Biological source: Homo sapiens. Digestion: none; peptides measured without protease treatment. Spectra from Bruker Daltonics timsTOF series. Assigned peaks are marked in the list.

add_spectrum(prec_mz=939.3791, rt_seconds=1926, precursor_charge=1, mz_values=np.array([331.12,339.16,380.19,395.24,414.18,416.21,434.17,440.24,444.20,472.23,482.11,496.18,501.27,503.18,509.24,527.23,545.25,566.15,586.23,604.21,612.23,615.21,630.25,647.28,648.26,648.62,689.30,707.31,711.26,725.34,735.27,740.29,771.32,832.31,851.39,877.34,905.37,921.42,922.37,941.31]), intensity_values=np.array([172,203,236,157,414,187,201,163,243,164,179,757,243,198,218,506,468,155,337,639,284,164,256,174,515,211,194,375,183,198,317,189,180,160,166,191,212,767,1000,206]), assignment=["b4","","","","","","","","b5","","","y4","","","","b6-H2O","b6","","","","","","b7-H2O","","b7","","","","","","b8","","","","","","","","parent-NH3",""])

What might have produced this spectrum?
- SEGGITCSW	secure, 99%